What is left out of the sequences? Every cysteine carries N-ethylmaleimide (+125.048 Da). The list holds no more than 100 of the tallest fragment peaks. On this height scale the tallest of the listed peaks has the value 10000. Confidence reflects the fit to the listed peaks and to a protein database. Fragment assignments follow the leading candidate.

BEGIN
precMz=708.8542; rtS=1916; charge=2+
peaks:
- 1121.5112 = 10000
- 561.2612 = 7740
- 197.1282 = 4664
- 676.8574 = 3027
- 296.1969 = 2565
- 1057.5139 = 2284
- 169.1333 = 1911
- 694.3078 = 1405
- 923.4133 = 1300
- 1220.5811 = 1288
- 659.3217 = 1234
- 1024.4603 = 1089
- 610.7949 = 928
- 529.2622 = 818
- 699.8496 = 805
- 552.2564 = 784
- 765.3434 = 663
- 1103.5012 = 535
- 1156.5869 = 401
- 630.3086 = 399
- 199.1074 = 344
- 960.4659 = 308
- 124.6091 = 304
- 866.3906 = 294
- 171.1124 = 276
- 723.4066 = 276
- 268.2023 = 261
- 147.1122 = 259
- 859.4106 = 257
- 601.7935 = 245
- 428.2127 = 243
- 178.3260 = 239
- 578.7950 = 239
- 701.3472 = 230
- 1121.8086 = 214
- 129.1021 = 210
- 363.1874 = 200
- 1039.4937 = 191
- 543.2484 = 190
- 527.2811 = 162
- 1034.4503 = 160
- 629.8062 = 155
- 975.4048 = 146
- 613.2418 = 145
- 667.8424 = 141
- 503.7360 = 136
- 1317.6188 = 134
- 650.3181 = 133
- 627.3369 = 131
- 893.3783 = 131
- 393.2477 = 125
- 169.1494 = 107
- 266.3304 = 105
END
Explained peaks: y1-H2O = 129.1021 | y1 = 147.1122 | a2 = 169.1333 | internal PT-CO = 171.1124 | b2 = 197.1282 | internal PT = 199.1074 | a3 = 268.2023 | b3 = 296.1969 | y3 = 363.1874 | b4 = 393.2477 | internal PTGTA = 428.2127 | y11-CH4SO++ = 529.2622 | y11-H2O++ = 552.2564 | y11++ = 561.2612 | y12-CH4SO++ = 578.7950 | y12-H2O++ = 601.7935 | y12++ = 610.7949 | y6-CH4SO = 630.3086 | y13-H2O++ = 650.3181 | y13++ = 659.3217 | prec-CH4SO++ = 676.8574 | y6 = 694.3078 | prec-H2O++ = 699.8496 | y7-CH4SO = 701.3472 | b8 = 723.4066 | y7 = 765.3434 | y9-CH4SO = 859.4106 | y8 = 866.3906 | y9 = 923.4133 | y10-CH4SO = 960.4659 | y10 = 1024.4603 | y11-CH4SO = 1057.5139 | y11-H2O = 1103.5012 | y11 = 1121.5112 | y12-CH4SO = 1156.5869 | y12 = 1220.5811
Best match: VPVPTGTAPSM[Oxidation]SEK (0.99)
Mods: oxidation on M11; Chemical formula: C60H101N15O22S; Calculated mass: 1415.6966 Da; Matched intensity: 94%; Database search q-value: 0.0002; Protein match: BY PROTMAP: gi|472580675|gb|EMS18459.1| protein Mpv17 [Rhodosporidium toruloides NP11] gi|647397161|emb|CDR39980.1| RHTO0S04e12794g1_1 [Rhodosporidium toruloides] (FGENESH: predicted gene_8.501, A0A0K3CK50); Location: 121-134; Observed mass: 1415.694 Da

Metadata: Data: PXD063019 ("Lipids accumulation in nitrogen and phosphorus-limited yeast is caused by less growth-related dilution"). Species in the dataset: Yarrowia lipolytica and Rhodotorula toruloides. Cleavage enzyme: trypsin. Fragmentation used: HCD.